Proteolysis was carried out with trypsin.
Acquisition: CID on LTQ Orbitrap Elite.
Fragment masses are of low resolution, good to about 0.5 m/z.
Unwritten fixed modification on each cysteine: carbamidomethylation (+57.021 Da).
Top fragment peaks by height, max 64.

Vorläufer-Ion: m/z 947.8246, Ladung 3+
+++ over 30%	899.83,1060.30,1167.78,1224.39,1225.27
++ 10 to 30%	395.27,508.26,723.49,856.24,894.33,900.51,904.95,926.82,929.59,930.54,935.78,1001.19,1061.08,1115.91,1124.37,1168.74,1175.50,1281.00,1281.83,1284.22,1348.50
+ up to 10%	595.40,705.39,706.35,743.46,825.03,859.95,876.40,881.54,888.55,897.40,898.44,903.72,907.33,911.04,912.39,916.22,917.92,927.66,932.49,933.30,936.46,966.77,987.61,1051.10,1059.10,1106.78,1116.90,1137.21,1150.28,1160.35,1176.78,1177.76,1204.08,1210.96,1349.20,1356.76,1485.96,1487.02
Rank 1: SGHLLSQPFNSSTPVLYYNKDAFKK
Confidence: 99%
PTMs: none | Calculated mass: 2840.4497 Da | Precursor error: +0.8 ppm | Share of listed intensity explained: 49% | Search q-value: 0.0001 | Precursor neutral mass: 2840.452 Da
Assignments:
1176.78	y9
1485.96	y12
743.46	y12(2+)
1060.30	y18(2+)
1124.37	y19(2+)
1167.78	y20(2+)
1224.39	y21(2+)
1281.00	y22(2+)
1349.20	y23(2+)
395.27	b4
508.26	b5
595.40	b6
723.49	b7
1356.76	b13
1175.50	b21(2+)
1210.96	b22(2+)
1284.22	b23(2+)
1348.50	b24(2+)
1051.10	y18-H2O(2+)
705.39	b7-H2O
987.61	b18-H2O(2+)
1177.76	y9 13C
1487.02	y12 13C